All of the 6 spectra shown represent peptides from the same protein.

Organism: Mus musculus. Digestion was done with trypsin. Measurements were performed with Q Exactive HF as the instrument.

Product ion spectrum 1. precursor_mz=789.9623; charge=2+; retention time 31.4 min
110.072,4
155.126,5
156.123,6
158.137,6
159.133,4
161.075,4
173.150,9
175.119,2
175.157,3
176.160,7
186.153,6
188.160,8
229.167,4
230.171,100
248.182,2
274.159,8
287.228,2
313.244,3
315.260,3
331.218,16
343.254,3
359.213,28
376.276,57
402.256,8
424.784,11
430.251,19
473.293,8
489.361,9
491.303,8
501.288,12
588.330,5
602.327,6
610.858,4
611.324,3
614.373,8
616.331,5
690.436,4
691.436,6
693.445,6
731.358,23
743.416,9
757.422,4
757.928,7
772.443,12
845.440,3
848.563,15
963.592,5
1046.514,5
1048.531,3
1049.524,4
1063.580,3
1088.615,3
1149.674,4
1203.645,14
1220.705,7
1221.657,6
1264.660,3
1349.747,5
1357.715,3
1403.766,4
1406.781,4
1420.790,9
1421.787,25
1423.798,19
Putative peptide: [+229.1629]-EAWDK[+229.1629]DK[+229.1629]
Probability: 99%
Close rivals: none in contention
Peak labels:
110.072,4 [?]
155.126,5 [?]
156.123,6 [?]
158.137,6 [?]
159.133,4 [?]
161.075,4 [?]
173.150,9 [?]
175.119,2 [?]
175.157,3 [?]
176.160,7 [?]
186.153,6 [?]
188.160,8 [?]
229.167,4 [?]
230.171,100 [whole tag]
248.182,2 [?]
274.159,8 [?]
287.228,2 [?]
313.244,3 [?]
315.260,3 [?]
331.218,16 [a1]
343.254,3 [?]
359.213,28 [b1]
376.276,57 [y1]
402.256,8 [a2]
424.784,11 [?]
430.251,19 [b2]
473.293,8 [y2-18]
489.361,9 [?]
491.303,8 [y2]
501.288,12 [?]
588.330,5 [a3]
602.327,6 [b6(2+)]
610.858,4 [y6(2+)]
611.324,3 [?]
614.373,8 [?]
616.331,5 [b3]
690.436,4 [?]
691.436,6 [?]
693.445,6 [?]
731.358,23 [b4]
743.416,9 [?]
757.422,4 [?]
757.928,7 [?]
772.443,12 [?]
845.440,3 [?]
848.563,15 [y3]
963.592,5 [y4]
1046.514,5 [?]
1048.531,3 [?]
1049.524,4 [?]
1063.580,3 [?]
1088.615,3 [b5]
1149.674,4 [y5]
1203.645,14 [b6]
1220.705,7 [y6]
1221.657,6 [?]
1264.660,3 [?]
1349.747,5 [?]
1357.715,3 [?]
1403.766,4 [?]
1406.781,4 [?]
1420.790,9 [?]
1421.787,25 [?]
1423.798,19 [?]

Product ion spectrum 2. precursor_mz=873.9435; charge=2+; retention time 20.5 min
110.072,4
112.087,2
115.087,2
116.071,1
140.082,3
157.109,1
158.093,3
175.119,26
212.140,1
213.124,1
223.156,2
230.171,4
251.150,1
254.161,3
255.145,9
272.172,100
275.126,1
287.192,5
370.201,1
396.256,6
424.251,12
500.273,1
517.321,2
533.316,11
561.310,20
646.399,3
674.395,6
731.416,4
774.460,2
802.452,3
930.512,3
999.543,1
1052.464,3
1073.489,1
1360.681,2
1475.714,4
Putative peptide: [+229.1629]-GHHIGAQSVEDDPR
Probability: 99%
Close rivals: none in contention
Peak labels:
110.072,4 [imm H]
112.087,2 [imm R-17]
115.087,2 [?]
116.071,1 [?]
140.082,3 [?]
157.109,1 [y1-18]
158.093,3 [y1-17]
175.119,26 [y1]
212.140,1 [?]
213.124,1 [?]
223.156,2 [int. HI-28]
230.171,4 [whole tag]
251.150,1 [int. HI]
254.161,3 [y2-18]
255.145,9 [y2-17]
272.172,100 [y2]
275.126,1 [int. HH]
287.192,5 [b1]
370.201,1 [?]
396.256,6 [a2]
424.251,12 [b2]
500.273,1 [b8-18(2+)]
517.321,2 [?]
533.316,11 [a3]
561.310,20 [b3]
646.399,3 [a4]
674.395,6 [b4]
731.416,4 [b5]
774.460,2 [a6]
802.452,3 [b6]
930.512,3 [b7]
999.543,1 [?]
1052.464,3 [?]
1073.489,1 [y10]
1360.681,2 [b11]
1475.714,4 [b12]

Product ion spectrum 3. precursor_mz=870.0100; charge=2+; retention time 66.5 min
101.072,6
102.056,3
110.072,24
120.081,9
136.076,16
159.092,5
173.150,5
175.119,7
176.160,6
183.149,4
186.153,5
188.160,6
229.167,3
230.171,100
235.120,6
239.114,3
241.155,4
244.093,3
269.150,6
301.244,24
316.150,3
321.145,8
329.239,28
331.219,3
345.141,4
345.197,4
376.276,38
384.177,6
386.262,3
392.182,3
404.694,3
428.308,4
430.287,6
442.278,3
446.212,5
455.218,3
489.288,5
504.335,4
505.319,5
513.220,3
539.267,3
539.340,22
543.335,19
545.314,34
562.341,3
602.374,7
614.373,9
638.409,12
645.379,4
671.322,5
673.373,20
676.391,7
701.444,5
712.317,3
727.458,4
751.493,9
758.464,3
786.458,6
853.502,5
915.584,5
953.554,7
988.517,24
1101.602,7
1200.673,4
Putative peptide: [+229.1629]-VTDQISDIVYK[+229.1629]
Probability: 99%
Close rivals: none in contention
Peak labels:
101.072,6 [imm Q]
102.056,3 [?]
110.072,24 [?]
120.081,9 [?]
136.076,16 [imm Y]
159.092,5 [?]
173.150,5 [?]
175.119,7 [?]
176.160,6 [?]
183.149,4 [?]
186.153,5 [?]
188.160,6 [?]
229.167,3 [?]
230.171,100 [whole tag]
235.120,6 [?]
239.114,3 [?]
241.155,4 [?]
244.093,3 [int. DQ]
269.150,6 [?]
301.244,24 [a1]
316.150,3 [int. ISD]
321.145,8 [?]
329.239,28 [b1]
331.219,3 [?]
345.141,4 [int. TDQ]
345.197,4 [?]
376.276,38 [y1]
384.177,6 [?]
386.262,3 [?]
392.182,3 [?]
404.694,3 [?]
428.308,4 [?]
430.287,6 [b2]
442.278,3 [?]
446.212,5 [?]
455.218,3 [?]
489.288,5 [?]
504.335,4 [?]
505.319,5 [?]
513.220,3 [?]
539.267,3 [?]
539.340,22 [y2]
543.335,19 [?]
545.314,34 [b3]
562.341,3 [?]
602.374,7 [?]
614.373,9 [?]
638.409,12 [y3]
645.379,4 [a4]
671.322,5 [?]
673.373,20 [b4]
676.391,7 [?]
701.444,5 [?]
712.317,3 [?]
727.458,4 [?]
751.493,9 [y4]
758.464,3 [a5]
786.458,6 [b5]
853.502,5 [?]
915.584,5 [?]
953.554,7 [y6]
988.517,24 [b7]
1101.602,7 [b8]
1200.673,4 [b9]

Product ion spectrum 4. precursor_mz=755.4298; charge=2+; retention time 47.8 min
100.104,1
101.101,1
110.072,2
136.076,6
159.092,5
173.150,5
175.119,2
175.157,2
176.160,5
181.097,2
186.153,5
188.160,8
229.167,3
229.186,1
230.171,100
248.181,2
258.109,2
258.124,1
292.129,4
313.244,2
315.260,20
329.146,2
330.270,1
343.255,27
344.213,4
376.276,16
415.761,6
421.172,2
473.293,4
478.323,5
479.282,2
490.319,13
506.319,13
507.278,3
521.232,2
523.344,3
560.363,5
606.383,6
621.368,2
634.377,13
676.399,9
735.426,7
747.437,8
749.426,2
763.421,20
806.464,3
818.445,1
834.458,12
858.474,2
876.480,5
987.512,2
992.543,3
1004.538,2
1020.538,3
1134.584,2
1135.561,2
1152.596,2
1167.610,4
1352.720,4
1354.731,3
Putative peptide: [+229.1629]-LYQEAWNK[+229.1629]
Probability: 99%
Close rivals: none in contention
Peak labels:
100.104,1 [?]
101.101,1 [?]
110.072,2 [?]
136.076,6 [imm Y]
159.092,5 [imm W]
173.150,5 [?]
175.119,2 [?]
175.157,2 [?]
176.160,5 [?]
181.097,2 [?]
186.153,5 [?]
188.160,8 [?]
229.167,3 [?]
229.186,1 [?]
230.171,100 [whole tag]
248.181,2 [?]
258.109,2 [int. QE]
258.124,1 [int. AW]
292.129,4 [int. YQ]
313.244,2 [?]
315.260,20 [a1]
329.146,2 [int. QEA]
330.270,1 [?]
343.255,27 [b1]
344.213,4 [?]
376.276,16 [y1]
415.761,6 [?]
421.172,2 [int. YQE]
473.293,4 [y2-17]
478.323,5 [a2]
479.282,2 [?]
490.319,13 [y2]
506.319,13 [b2]
507.278,3 [?]
521.232,2 [?]
523.344,3 [?]
560.363,5 [?]
606.383,6 [a3]
621.368,2 [?]
634.377,13 [b3]
676.399,9 [y3]
735.426,7 [a4]
747.437,8 [y4]
749.426,2 [?]
763.421,20 [b4]
806.464,3 [a5]
818.445,1 [?]
834.458,12 [b5]
858.474,2 [y5-18]
876.480,5 [y5]
987.512,2 [y6-17]
992.543,3 [a6]
1004.538,2 [y6]
1020.538,3 [b6]
1134.584,2 [b7]
1135.561,2 [?]
1152.596,2 [?]
1167.610,4 [y7]
1352.720,4 [?]
1354.731,3 [?]

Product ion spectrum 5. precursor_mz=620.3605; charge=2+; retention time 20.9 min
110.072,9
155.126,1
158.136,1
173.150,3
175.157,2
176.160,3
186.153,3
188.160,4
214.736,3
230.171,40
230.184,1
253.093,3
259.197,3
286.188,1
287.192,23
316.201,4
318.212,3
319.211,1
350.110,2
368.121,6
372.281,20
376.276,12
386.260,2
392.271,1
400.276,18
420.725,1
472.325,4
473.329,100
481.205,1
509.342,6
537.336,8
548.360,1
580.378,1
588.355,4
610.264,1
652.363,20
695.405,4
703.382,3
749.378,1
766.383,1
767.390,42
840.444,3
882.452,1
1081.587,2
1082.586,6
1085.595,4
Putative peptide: [+229.1629]-GIHDDPK[+229.1629]
Probability: 99%
Close rivals: none in contention
Peak labels:
110.072,9 [imm H]
155.126,1 [?]
158.136,1 [?]
173.150,3 [?]
175.157,2 [?]
176.160,3 [?]
186.153,3 [?]
188.160,4 [?]
214.736,3 [?]
230.171,40 [whole tag]
230.184,1 [?]
253.093,3 [int. HD]
259.197,3 [a1]
286.188,1 [?]
287.192,23 [b1]
316.201,4 [?]
318.212,3 [?]
319.211,1 [?]
350.110,2 [?]
368.121,6 [int. HDD]
372.281,20 [a2]
376.276,12 [y1]
386.260,2 [?]
392.271,1 [?]
400.276,18 [b2]
420.725,1 [y5(2+)]
472.325,4 [?]
473.329,100 [y2]
481.205,1 [int. IHDD]
509.342,6 [a3]
537.336,8 [b3]
548.360,1 [?]
580.378,1 [?]
588.355,4 [y3]
610.264,1 [?]
652.363,20 [b4]
695.405,4 [?]
703.382,3 [y4]
749.378,1 [b5-18]
766.383,1 [?]
767.390,42 [b5]
840.444,3 [y5]
882.452,1 [?]
1081.587,2 [?]
1082.586,6 [?]
1085.595,4 [?]

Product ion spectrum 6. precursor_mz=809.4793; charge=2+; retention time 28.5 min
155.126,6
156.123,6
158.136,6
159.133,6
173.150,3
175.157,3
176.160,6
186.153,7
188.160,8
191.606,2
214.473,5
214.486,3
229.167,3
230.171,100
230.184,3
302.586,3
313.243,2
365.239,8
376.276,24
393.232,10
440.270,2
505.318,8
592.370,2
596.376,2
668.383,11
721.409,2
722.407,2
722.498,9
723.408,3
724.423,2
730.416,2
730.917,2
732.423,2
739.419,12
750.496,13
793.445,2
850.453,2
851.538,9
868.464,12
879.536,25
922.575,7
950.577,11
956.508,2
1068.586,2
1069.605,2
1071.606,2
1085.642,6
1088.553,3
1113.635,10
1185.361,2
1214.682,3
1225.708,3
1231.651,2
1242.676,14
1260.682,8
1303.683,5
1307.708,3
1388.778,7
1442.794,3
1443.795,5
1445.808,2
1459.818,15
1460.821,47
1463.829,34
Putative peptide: [+229.1629]-YK[+229.1629]EAYEK[+229.1629]
Probability: 99%
Close rivals: none in contention
Peak labels:
155.126,6 [?]
156.123,6 [?]
158.136,6 [?]
159.133,6 [?]
173.150,3 [?]
175.157,3 [?]
176.160,6 [?]
186.153,7 [?]
188.160,8 [?]
191.606,2 [?]
214.473,5 [?]
214.486,3 [?]
229.167,3 [?]
230.171,100 [whole tag]
230.184,3 [?]
302.586,3 [?]
313.243,2 [?]
365.239,8 [a1]
376.276,24 [y1]
393.232,10 [b1]
440.270,2 [?]
505.318,8 [y2]
592.370,2 [?]
596.376,2 [?]
668.383,11 [y3]
721.409,2 [y4-18]
722.407,2 [?]
722.498,9 [a2]
723.408,3 [?]
724.423,2 [?]
730.416,2 [?]
730.917,2 [?]
732.423,2 [?]
739.419,12 [y4]
750.496,13 [b2]
793.445,2 [?]
850.453,2 [y5-18]
851.538,9 [a3]
868.464,12 [y5]
879.536,25 [b3]
922.575,7 [a4]
950.577,11 [b4]
956.508,2 [?]
1068.586,2 [?]
1069.605,2 [?]
1071.606,2 [?]
1085.642,6 [a5]
1088.553,3 [?]
1113.635,10 [b5]
1185.361,2 [?]
1214.682,3 [a6]
1225.708,3 [?]
1231.651,2 [?]
1242.676,14 [b6]
1260.682,8 [?]
1303.683,5 [?]
1307.708,3 [?]
1388.778,7 [?]
1442.794,3 [?]
1443.795,5 [?]
1445.808,2 [?]
1459.818,15 [?]
1460.821,47 [?]
1463.829,34 [?]

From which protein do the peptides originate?
Nebulin (Neb, A0A571BF58).